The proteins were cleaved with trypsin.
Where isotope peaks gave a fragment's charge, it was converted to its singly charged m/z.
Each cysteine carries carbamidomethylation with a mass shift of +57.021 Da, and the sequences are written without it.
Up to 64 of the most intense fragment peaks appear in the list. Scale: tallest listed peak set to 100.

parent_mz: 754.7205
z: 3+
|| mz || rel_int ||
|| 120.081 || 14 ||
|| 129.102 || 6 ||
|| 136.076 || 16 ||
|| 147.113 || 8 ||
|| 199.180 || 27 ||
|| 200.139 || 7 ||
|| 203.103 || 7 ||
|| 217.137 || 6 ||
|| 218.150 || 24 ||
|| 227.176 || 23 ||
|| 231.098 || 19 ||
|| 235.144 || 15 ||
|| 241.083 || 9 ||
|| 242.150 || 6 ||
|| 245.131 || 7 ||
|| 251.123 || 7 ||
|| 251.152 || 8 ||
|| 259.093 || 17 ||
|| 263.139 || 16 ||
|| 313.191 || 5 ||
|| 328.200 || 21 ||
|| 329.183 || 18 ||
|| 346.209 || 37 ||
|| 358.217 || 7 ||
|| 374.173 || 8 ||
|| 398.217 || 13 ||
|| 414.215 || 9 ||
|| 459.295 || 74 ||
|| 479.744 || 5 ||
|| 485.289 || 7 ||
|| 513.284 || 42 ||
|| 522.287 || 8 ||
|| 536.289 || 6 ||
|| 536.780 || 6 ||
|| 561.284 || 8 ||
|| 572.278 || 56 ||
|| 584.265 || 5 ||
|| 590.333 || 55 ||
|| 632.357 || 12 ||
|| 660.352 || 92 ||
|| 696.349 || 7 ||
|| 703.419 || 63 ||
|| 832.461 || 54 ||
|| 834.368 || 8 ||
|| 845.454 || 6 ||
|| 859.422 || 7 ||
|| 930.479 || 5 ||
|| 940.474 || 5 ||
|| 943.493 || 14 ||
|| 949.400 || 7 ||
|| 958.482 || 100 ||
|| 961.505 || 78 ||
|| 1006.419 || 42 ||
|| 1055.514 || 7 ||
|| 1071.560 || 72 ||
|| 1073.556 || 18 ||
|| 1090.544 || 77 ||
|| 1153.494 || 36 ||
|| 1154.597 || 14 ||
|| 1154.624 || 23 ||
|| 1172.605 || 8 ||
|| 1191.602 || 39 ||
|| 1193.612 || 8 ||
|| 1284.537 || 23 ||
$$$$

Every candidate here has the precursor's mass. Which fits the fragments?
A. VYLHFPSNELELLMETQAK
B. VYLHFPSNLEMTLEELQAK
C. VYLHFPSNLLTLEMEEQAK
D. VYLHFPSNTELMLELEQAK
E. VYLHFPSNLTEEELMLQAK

VYLHFPSNLTEEELMLQAK, listed as E.

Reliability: secure
Labelled peaks: imm. F at 120.081, y1-H2O at 129.102, imm. Y at 136.076, y1 at 147.113, y2-H2O at 200.139, int TE-CO at 203.103, y2 at 218.150, int TE at 231.098, a2 at 235.144, int EE-H2O at 241.083, int LQ at 242.150, b2-H2O at 245.131, int LH at 251.152, int EE at 259.093, b2 at 263.139, y3-H2O at 328.200, y3-NH3 at 329.183, y3 at 346.209, b3-H2O at 358.217, int ELM at 374.173, int LHF at 398.217, int YLH at 414.215, y4 at 459.295, b8^2 at 479.744, a4 at 485.289, b4 at 513.284, b9^2 at 536.289, int YLHF at 561.284, y5 at 590.333, a5 at 632.357, b5 at 660.352, y6 at 703.419, y7 at 832.461, a8 at 930.479, b8-H2O at 940.474, y8-H2O at 943.493, b8 at 958.482, y8 at 961.505, b9 at 1071.560, y9 at 1090.544, b10-H2O at 1154.597, b10 at 1172.605, y10 at 1191.602